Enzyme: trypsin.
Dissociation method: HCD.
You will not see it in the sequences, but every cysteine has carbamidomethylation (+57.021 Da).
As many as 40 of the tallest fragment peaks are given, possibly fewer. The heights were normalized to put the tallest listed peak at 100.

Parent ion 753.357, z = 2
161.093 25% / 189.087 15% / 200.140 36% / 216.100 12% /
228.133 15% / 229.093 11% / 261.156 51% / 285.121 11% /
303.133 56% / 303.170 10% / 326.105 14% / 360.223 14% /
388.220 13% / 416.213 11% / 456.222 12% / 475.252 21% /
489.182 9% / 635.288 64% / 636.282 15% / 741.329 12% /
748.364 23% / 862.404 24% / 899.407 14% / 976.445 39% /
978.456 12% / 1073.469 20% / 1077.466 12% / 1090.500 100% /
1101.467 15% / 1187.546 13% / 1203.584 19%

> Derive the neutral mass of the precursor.
Taking the proton mass 1.00728 off the m/z and then multiplying by 2 gives 1504.699 Da.

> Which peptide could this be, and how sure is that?
* TSNINNNICDVNK (confidence 0.99)

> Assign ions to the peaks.
161.093 = a2, 189.087 = b2, 200.140 = int(NI-CO), 228.133 = int(NI), 229.093 = int(NN), 261.156 = y2, 285.121 = b3-H2O, 303.133 = b3, 360.223 = y3, 388.220 = a4, 416.213 = b4, 456.222 = int(NINN), 475.252 = y4, 635.288 = y5, 741.329 = b7-NH3, 748.364 = y6, 862.404 = y7, 976.445 = y8, 1073.469 = y9-NH3, 1090.500 = y9, 1203.584 = y10

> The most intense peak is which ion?
For m/z 1090.500, the assignment is y9: the last 9 residues (NNNICDVNK), charge 1+.

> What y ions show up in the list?
y2, y3, y4, y5, y6, y7, y8, y9 and y10.

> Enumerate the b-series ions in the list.
b2, b3 and b4.

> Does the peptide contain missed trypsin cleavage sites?
Zero missed sites.